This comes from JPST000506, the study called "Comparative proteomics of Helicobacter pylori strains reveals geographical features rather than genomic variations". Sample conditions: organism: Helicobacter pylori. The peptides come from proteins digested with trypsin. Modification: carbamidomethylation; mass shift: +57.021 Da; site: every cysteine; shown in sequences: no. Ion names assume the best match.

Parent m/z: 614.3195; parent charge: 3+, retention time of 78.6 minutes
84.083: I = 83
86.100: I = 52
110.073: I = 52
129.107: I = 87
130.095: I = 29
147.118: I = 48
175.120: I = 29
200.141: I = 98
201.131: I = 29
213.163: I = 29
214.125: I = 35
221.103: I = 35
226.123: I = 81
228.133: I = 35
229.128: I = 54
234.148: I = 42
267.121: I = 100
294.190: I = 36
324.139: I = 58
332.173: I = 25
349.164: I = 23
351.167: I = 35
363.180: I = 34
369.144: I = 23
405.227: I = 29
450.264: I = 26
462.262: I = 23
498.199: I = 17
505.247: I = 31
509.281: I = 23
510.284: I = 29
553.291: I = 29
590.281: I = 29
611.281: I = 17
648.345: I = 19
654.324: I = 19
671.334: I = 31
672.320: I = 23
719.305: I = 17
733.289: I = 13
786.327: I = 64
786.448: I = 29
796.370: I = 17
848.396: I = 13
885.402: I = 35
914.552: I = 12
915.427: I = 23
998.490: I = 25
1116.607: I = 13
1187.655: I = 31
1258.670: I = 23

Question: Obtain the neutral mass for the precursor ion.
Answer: 1839.937 Da; that is (m/z − 1.00728) times 3.

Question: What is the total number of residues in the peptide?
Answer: Its length is 17 residues.

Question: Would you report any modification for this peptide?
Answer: Modified: yes (oxidation on M4).

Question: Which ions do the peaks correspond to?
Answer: y2 +SK at 234.148; y4 +LD at 462.262; y7 +PQV at 786.448; y8 +K at 914.552; y10 +AM at 1116.607; y11 +A at 1187.655; y12 +A at 1258.670; b2 +NI at 228.133; b7^2 at 363.180; b8 +A at 796.370; a2 at 200.141; imm(L/I) at 86.100; imm(H) at 110.073

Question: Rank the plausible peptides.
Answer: NIAM(+15.99)HAAAMKPQVLDSK
Probability correct: 98%

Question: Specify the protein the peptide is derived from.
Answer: Elongation factor Ts (tsf, A0A438ZK45, Helicobacter pylori), residues 187 to 203.